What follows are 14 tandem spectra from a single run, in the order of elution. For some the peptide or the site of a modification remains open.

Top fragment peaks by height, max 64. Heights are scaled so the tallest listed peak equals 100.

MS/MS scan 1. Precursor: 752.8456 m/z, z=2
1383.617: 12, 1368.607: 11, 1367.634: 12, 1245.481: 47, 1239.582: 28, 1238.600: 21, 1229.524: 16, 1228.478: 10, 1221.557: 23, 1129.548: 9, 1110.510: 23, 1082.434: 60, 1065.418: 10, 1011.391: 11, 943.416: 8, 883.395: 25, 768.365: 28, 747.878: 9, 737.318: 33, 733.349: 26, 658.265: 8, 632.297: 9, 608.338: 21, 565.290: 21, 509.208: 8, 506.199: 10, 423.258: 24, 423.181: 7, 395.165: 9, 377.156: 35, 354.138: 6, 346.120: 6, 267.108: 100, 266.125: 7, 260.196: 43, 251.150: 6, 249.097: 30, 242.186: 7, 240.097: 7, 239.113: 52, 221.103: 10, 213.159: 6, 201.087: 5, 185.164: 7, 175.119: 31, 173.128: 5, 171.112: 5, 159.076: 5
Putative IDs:
* HEQNLDC[Propionamide]GGGYIK (uncertain, 40%)
Fragment ions: y2 260.20; y3 423.26; y7 768.37; y8 883.40; y10 1110.51; y12 1367.63; b2 267.11; b3 395.17; b4 509.21; b6 737.32; b10 1082.43; b11 1245.48; y2-H2O 242.19; y11-NH3 1221.56; b2-H2O 249.10; b3-H2O 377.16; b10-NH3 1065.42; b11-NH3 1228.48; a2 239.11

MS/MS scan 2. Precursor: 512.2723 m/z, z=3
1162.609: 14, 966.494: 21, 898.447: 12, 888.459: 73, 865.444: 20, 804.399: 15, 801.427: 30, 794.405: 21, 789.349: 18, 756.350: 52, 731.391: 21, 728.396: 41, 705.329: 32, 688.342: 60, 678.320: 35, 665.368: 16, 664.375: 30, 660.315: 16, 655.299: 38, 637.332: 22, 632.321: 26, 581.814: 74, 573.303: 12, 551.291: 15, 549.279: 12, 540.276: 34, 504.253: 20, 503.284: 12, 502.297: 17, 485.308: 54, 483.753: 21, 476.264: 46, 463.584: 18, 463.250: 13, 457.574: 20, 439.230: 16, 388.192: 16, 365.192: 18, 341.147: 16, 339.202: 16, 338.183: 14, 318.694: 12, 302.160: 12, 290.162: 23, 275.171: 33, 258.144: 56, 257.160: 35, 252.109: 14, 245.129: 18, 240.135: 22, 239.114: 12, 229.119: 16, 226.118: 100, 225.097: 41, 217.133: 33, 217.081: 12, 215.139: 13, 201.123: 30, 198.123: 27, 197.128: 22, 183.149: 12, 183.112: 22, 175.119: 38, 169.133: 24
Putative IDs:
* KHEGVLLTDTTYR picked at isotope +2 (probable, 90%)
Fragment ions: y1 175.12; y2 338.18; y3 439.23; y4 540.28; y5 655.30; y6 756.35; b5 551.29; b6 664.38

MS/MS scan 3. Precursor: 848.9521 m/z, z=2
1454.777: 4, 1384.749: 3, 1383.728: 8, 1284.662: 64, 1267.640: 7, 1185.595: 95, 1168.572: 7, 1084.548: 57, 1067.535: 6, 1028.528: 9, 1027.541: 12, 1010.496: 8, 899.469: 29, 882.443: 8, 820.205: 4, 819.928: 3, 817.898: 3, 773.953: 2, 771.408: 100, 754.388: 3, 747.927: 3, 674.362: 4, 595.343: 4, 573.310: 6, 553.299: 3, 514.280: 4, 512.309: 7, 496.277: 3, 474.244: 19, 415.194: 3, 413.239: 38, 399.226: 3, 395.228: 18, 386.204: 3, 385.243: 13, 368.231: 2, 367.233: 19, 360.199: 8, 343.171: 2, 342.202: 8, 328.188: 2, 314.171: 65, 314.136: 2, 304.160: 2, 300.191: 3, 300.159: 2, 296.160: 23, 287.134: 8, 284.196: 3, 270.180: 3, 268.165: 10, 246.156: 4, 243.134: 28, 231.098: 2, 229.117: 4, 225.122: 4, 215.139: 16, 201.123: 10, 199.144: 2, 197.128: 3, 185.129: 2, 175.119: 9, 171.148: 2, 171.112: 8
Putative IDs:
* ELAVVTGQQPTVNNAR (favoured, 75%)
Fragment ions: y1 175.12; y2 246.16; y3 360.20; y4 474.24; y5 573.31; y6 674.36; y7 771.41; y8 899.47; y10 1084.55; y11 1185.60; y12 1284.66; y13 1383.73; y14 1454.78; b2 243.13; b3 314.17; b4 413.24; b5 512.31; y3-NH3 343.17; y7-NH3 754.39; y8-NH3 882.44; y9-NH3 1010.50; y11-NH3 1168.57; y12-NH3 1267.64; b2-H2O 225.12; b3-H2O 296.16; b4-H2O 395.23; b6-H2O 595.34; a2 215.14; a4 385.24; int AV 171.11; int VV-CO 171.15; int LA 185.13; int VV 199.14; int VT 201.12; int AVV 270.18; int LAV 284.20; int TGQ 287.13; int VVT 300.19; int VTGQ 386.20; int TGQQ 415.19

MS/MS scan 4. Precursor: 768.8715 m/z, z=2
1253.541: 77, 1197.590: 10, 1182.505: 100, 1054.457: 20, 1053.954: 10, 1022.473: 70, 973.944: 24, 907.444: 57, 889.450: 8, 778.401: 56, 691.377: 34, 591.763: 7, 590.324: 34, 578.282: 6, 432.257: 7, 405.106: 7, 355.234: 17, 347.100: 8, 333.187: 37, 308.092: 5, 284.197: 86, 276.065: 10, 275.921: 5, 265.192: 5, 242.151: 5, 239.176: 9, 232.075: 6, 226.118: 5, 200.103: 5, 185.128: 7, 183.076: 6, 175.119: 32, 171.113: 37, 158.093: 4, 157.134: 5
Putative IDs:
* GLLAC[Carbamidomethyl]DESTGTVGTR (favoured, 75%)
Fragment ions: y1 175.12; y3 333.19; y4 432.26; y6 590.32; y7 691.38; y8 778.40; y9 907.44; y10 1022.47; y11 1182.51; y11++ 591.76; y12 1253.54; b2 171.11; b3 284.20; b4 355.23; y1-NH3 158.09; int LA-CO 157.13; int LA 185.13; int AC[Carbamidomethyl] 232.08; int C[Carbamidomethyl]D 276.07; int AC[Carbamidomethyl]D 347.10; int C[Carbamidomethyl]DE 405.11

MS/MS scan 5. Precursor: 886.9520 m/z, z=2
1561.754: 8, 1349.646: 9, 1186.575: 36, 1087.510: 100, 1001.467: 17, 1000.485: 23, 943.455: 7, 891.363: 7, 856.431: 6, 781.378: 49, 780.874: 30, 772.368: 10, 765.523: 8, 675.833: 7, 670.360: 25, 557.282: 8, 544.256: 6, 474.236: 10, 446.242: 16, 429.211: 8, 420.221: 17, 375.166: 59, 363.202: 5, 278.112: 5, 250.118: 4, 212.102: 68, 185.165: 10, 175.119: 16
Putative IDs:
* LVPNYVSGSADLHGSTR (favoured, 75%)
Fragment ions: y1 175.12; y3 363.20; y4 420.22; y5 557.28; y6 670.36; y8 856.43; y9 943.46; y10 1000.49; y11 1087.51; y11++ 544.26; y12 1186.58; y13 1349.65; y15++ 780.87; y15-NH3++ 772.37; a2 185.17; int PN 212.10; int NY-CO 250.12; int NY 278.11; int PNY 375.17; int VPNY 474.24; y15++ isotope 781.38

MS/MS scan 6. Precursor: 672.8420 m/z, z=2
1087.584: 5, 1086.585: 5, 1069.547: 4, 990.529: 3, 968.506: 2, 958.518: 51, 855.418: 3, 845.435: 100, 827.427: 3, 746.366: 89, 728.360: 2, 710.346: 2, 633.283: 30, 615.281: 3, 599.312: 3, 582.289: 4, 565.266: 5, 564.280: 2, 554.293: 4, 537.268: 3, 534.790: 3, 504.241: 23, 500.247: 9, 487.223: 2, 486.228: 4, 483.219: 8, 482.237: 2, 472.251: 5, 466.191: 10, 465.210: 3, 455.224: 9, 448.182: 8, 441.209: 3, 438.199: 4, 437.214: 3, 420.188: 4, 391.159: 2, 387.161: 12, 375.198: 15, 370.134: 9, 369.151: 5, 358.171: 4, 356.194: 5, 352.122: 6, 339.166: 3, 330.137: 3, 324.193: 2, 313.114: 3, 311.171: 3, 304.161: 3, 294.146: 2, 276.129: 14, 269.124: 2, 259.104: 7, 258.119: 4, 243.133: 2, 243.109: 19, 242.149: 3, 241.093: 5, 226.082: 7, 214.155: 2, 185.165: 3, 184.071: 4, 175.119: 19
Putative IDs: no peptide assigned

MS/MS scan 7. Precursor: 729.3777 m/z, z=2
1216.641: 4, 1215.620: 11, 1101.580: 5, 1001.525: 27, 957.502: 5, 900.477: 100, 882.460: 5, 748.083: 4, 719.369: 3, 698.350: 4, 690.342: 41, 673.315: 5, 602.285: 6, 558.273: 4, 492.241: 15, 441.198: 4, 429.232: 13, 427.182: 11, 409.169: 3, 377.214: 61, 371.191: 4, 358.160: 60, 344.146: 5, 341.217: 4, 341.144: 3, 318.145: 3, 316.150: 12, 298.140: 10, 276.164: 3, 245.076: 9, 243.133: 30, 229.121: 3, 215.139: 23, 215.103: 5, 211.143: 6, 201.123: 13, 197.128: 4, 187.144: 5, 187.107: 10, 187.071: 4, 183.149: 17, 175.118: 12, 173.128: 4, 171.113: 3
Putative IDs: none found

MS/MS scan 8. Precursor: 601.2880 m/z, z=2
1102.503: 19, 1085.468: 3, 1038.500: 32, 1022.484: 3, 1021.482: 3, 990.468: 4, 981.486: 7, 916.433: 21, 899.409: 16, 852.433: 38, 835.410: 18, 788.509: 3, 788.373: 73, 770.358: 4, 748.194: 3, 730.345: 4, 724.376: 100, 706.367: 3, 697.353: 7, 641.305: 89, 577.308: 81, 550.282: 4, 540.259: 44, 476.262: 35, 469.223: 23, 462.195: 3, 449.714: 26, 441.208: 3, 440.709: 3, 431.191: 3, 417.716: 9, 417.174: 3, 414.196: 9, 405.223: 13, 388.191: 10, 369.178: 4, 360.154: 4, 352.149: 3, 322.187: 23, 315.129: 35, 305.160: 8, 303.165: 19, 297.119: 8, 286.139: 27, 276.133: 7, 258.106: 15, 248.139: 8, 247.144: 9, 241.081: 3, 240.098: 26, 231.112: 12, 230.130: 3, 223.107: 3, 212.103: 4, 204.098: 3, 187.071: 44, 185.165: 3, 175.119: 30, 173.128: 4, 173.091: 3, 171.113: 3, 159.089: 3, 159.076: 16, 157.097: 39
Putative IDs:
* VADQFTAM[Oxidation]FR (favoured, 75%)
Fragment ions: y1 175.12; y2 322.19; y3 469.22; y4 540.26; y5 641.31; y6 788.37; y7 916.43; y9 1102.50; b2 171.11; b3 286.14; b4 414.20; y2-NH3 305.16; y3-CH4SO 405.22; y4-CH4SO 476.26; y5-CH4SO 577.31; y6-CH4SO 724.38; y6-H2O 770.36; y7-CH4SO 852.43; y7-NH3 899.41; y7-H2O++ 449.71; y9-CH4SO 1038.50; y9-NH3 1085.47; int ADQ 315.13; int ADQF 462.20

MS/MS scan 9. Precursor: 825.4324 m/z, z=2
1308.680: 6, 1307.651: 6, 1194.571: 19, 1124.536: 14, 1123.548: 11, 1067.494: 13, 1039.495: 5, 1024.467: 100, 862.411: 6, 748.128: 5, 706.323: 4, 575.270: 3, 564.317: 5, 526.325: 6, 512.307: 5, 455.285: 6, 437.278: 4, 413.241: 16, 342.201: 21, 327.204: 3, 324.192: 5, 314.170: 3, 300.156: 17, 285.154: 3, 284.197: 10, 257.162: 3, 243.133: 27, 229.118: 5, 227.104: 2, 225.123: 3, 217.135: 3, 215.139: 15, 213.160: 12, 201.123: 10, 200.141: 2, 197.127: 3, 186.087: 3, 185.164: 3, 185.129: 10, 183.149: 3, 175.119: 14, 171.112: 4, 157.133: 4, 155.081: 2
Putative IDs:
* ELVLGLQNSSGTFGAR picked at isotope +1 (favoured, 80%)
Fragment ions: y1 175.12; y10 1024.47; y12 1194.57; y13 1307.65; b2 243.13; b3 342.20; b4 455.29; b5 512.31; b2-H2O 225.12; b3-H2O 324.19; b4-H2O 437.28; a2 215.14; int LG 171.11; int LV-CO 185.16; int LV 213.16; int LGL 284.20

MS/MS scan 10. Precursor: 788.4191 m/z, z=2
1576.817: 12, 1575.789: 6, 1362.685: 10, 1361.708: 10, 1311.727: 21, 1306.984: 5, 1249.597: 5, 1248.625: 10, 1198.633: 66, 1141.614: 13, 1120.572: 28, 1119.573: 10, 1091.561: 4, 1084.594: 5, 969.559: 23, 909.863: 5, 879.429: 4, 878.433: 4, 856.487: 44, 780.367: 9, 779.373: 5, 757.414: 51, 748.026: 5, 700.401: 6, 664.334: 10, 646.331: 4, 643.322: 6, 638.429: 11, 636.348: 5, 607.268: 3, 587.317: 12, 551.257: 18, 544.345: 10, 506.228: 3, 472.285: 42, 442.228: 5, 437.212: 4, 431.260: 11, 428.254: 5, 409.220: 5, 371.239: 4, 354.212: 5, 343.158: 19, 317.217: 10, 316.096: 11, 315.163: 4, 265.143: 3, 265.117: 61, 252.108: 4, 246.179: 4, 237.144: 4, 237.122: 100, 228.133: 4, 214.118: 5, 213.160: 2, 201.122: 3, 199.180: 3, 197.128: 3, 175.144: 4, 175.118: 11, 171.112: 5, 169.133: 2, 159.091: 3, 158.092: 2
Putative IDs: no reliable match

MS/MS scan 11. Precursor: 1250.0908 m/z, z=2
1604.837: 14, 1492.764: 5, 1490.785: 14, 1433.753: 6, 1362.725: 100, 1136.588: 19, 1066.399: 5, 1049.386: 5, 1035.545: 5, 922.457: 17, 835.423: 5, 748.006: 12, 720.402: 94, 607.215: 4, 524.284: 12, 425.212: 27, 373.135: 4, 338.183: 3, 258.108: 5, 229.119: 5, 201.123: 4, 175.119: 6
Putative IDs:
* DLQEDFM[Oxidation]NGAP[Oxidation]ITISDPVVSYR (favoured, 75%)
Fragment ions: y1 175.12; y2 338.18; y3 425.21; y4 524.28; y6 720.40; y7 835.42; y8 922.46; y9 1035.55; y10 1136.59; y12 1362.73; y13 1433.75; y14 1490.79; y15 1604.84; b2 229.12; b9 1066.40; b9-NH3 1049.39; a2 201.12; int QE 258.11; int QED 373.14

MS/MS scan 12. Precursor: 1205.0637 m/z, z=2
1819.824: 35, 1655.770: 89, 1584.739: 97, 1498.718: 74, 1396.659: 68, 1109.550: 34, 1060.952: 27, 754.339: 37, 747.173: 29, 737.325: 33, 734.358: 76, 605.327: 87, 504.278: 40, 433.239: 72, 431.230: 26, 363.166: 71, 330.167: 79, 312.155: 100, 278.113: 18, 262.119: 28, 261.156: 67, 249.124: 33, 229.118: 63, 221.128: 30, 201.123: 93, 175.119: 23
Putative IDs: not identified

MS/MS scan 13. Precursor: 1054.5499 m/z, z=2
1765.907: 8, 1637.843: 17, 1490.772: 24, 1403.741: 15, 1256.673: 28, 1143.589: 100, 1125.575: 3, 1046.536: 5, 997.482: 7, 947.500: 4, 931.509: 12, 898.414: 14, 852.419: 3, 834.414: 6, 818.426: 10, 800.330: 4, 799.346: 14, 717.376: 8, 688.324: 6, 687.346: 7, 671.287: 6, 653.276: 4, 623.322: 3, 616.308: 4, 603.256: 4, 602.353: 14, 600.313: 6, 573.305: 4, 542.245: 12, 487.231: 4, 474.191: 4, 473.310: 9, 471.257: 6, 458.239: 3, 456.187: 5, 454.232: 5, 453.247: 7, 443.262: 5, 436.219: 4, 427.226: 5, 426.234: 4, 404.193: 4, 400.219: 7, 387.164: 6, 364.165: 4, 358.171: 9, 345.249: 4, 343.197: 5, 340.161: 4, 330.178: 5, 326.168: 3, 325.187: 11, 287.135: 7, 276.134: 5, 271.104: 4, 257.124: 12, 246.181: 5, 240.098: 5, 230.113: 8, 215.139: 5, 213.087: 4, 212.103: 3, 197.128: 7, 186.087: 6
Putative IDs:
* LTQGAFSFLPDLTDEQVVK (favoured, 75%)
Fragment ions: y2 246.18; y3 345.25; y4 473.31; y5 602.35; y6 717.38; y7 818.43; y8 931.51; y9 1046.54; y10 1143.59; y11 1256.67; y12 1403.74; y13 1490.77; y14 1637.84; y16 1765.91; b2 215.14; b3 343.20; b4 400.22; b5 471.26; b8 852.42; y10-H2O 1125.58; b2-H2O 197.13; b3-H2O 325.19; b3-NH3 326.17; b5-H2O 453.25; b5-NH3 454.23; b6-H2O 600.31; b7-H2O 687.35; b7-NH3 688.32; b8-H2O 834.41; a5 443.26; int QG 186.09; int TQ-H2O 212.10; int PD 213.09; int TQ 230.11; int QGA 257.12; int GAF 276.13; int TQG 287.14; int TQGA 358.17; int QGAF 404.19; int PDLTD 542.25; int PDLTDE 671.29

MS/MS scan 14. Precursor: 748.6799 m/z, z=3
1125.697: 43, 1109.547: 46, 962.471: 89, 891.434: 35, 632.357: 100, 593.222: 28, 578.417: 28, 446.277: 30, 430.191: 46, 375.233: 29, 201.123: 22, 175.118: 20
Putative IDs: unassigned

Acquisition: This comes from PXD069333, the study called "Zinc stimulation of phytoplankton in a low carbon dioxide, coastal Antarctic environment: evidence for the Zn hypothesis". Digestion protease: trypsin. The mass spectrometer was Orbitrap Fusion.